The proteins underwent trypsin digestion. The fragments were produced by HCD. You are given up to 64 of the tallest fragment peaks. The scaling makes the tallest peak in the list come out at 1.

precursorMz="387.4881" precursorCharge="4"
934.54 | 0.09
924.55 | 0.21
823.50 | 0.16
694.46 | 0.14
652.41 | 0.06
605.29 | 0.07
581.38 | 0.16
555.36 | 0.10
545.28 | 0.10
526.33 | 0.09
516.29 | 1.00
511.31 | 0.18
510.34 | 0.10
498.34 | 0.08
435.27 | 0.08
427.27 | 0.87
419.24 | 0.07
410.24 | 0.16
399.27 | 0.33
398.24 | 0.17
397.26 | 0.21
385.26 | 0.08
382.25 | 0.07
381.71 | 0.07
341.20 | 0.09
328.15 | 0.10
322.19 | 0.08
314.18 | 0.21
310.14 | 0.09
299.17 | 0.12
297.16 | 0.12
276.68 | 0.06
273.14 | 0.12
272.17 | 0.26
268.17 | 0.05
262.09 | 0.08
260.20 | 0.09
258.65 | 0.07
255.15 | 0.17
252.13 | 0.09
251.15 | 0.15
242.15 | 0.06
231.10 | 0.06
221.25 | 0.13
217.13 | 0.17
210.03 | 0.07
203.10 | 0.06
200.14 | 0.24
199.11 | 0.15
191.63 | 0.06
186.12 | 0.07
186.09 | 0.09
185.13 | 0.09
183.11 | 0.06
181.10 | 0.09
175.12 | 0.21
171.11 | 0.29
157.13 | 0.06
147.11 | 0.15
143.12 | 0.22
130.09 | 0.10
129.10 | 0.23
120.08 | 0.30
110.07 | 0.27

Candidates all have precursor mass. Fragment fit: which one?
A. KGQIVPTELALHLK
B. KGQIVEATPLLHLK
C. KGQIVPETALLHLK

The peptide is KGQIVPTELALHLK (A). For the b and y ions, the match counts are 14 for A, 10 for B and 12 for C.

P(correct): 99%
Peak identities:
mz,ion
427.27,b4
399.27,a4
110.07,imm H
129.10,y1-H2O
397.26,y3
314.18,b3
924.55,y8
511.31,y9^2+
398.24,internal GQIV
823.50,y7
410.24,b4-NH3
581.38,y5
147.11,y1
694.46,y6
297.16,b3-NH3
299.17,internal GQI
328.15,internal PTE
130.09,y1-NH3
510.34,y4
260.20,y2
341.20,y9^3+
526.33,b5
310.14,internal PTE-H2O
498.34,a5
322.19,internal ALH
435.27,internal LALH
186.12,b2